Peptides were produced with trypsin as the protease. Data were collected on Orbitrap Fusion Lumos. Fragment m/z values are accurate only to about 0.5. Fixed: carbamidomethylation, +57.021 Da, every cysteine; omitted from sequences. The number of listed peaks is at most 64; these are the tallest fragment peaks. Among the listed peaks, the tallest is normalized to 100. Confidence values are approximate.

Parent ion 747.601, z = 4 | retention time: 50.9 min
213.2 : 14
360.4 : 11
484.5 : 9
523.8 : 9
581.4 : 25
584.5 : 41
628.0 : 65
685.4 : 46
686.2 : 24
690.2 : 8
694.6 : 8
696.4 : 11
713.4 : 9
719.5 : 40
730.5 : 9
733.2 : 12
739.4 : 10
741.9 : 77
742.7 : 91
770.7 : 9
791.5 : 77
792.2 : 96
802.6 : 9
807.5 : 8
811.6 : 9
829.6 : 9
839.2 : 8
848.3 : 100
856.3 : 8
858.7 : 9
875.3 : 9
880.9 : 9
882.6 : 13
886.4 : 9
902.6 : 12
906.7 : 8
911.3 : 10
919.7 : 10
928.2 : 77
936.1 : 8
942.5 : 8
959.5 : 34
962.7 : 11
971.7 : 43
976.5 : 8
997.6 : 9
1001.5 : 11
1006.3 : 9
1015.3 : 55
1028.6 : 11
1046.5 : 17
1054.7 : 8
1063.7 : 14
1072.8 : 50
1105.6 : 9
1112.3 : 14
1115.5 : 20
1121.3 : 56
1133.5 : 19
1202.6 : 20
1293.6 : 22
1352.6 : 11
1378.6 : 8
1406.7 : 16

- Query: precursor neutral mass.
  Taking the proton mass 1.00728 off the m/z and then multiplying by 4 gives 2986.375 Da.

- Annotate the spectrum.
  y5 = 581.4, y6 = 696.4, y8 2+ = 484.5, y11 2+ = 628.0, y12 2+ = 685.4, y13 2+ = 741.9, y14 2+ = 791.5, y15 2+ = 848.3, y16 2+ = 928.2, y17 2+ = 971.7, y18 2+ = 1015.3, y19 2+ = 1072.8, y20 2+ = 1121.3, y21 2+ = 1202.6, b8 = 959.5, b9 = 1046.5, b9 2+ = 523.8, b10 = 1133.5, b11 = 1293.6, b12 = 1406.7, b16 2+ = 911.3, y12-NH3 = 1352.6, y19-H2O 2+ = 1063.7, b8-NH3 = 942.5, b10-H2O = 1115.5, a10 = 1105.6, a12 = 1378.6, b5 or y10 2+ = 584.5

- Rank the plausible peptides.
  1. IRAENYPDSSCLVIDSAERDDSGVYR [confident, 99%]

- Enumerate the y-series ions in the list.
  y5, y6, y8, y11, y12, y13, y14, y15, y16, y17, y18, y19, y20 and y21.

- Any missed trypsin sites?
  Number missed: 2, directly after R2 and R19.